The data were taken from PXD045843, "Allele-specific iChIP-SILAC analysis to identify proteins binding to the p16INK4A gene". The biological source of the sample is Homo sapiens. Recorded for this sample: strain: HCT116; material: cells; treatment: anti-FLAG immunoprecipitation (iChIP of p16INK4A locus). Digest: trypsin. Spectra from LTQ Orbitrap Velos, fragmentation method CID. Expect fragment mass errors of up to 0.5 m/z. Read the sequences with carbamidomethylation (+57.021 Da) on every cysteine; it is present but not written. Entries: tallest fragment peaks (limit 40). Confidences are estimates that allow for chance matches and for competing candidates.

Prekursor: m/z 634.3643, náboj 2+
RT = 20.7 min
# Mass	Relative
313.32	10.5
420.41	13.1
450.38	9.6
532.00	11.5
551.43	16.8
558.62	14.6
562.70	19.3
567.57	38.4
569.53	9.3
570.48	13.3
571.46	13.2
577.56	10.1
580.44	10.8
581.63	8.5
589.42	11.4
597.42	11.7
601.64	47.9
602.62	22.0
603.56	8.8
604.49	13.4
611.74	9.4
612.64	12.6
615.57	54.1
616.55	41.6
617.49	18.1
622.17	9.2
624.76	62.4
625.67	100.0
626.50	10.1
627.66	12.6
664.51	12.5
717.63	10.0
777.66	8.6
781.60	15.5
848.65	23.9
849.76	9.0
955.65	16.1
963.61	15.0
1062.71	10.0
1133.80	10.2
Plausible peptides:
* K(+6)AVDALLTHCK(+6): 0.99
Matched intensity: 44%
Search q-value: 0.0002
Protein match: Ribosomal L1 domain-containing protein 1 (RSL1D1, O76021)
Neutral mass: 1266.714 Da
Fragment annotation:
313.32,y2
420.41,b4
450.38,y3
532.00,y9^2
551.43,y4
558.62,b10^2 or y10-H2O^2
567.57,y10^2
604.49,b6
625.67,precursor-H2O^2
664.51,y5
717.63,b7
777.66,y6
848.65,y7
849.76,y7 iso1
955.65,b9
963.61,y8
1062.71,y9
1133.80,y10